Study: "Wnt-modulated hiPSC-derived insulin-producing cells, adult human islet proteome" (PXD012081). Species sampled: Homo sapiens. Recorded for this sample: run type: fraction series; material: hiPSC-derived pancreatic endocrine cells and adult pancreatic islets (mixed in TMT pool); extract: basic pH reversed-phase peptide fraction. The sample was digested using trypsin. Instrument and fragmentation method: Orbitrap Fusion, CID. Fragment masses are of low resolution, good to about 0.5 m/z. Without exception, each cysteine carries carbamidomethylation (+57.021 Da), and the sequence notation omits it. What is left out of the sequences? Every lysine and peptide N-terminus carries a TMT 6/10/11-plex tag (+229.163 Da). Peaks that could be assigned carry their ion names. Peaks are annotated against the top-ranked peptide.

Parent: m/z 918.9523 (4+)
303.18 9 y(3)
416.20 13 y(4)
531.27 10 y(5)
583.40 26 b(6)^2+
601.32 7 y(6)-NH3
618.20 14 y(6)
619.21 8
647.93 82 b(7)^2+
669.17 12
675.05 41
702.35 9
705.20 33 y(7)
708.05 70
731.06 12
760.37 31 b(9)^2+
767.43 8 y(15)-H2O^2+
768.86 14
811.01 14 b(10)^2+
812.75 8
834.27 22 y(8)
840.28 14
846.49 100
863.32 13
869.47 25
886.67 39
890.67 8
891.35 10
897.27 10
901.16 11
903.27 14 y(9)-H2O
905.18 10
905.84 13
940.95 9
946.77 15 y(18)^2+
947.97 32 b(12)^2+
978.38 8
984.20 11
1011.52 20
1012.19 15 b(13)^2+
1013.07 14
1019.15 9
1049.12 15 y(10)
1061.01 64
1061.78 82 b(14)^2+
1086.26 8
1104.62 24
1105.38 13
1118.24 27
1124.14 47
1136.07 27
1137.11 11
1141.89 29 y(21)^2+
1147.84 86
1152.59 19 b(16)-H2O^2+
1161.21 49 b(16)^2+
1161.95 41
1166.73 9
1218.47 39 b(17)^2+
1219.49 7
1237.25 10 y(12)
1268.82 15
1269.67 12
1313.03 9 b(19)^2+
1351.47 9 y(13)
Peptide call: YAESQKEPQTCNQVSLNTSQSESSDLAGR
Certainty: almost certain
Modified residues: only the fixed ones
Explained intensity: 41%
Cleavages seen: 18 of 28
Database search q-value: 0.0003
Taxon: Homo sapiens